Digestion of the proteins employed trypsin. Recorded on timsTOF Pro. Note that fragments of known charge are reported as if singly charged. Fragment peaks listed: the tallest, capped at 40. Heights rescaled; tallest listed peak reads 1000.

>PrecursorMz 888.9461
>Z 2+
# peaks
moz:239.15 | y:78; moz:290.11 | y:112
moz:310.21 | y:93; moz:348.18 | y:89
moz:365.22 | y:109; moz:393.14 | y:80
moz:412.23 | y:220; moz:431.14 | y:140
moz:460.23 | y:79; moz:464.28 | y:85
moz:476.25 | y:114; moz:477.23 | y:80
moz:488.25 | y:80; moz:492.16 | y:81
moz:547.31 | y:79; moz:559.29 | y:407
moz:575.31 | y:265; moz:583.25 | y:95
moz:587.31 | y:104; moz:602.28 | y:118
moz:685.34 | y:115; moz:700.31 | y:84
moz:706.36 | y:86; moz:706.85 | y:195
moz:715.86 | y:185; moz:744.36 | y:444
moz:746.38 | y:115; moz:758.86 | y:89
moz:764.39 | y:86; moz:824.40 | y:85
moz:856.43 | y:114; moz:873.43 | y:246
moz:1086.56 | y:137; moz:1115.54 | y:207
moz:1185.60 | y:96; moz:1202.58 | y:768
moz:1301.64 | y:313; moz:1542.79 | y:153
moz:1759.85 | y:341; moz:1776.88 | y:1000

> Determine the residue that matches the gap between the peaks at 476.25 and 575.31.
The observed gap, 99.06, agrees with the residue mass of valine (V), 99.07.

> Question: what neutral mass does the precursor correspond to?
The value is 1775.878 Da, the product of (m/z − 1.00728) and 2.

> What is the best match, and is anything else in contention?
YALQVSELEGQFHQK, 0.99

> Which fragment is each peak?
412.23 = y3, 476.25 = b4, 559.29 = y4, 575.31 = b5, 706.36 = y12-H2O²⁺, 706.85 = y12-NH3²⁺, 744.36 = y6, 873.43 = y7, 1115.54 = y9, 1202.58 = y10, 1301.64 = y11, 1542.79 = y13, 1776.88 = precursor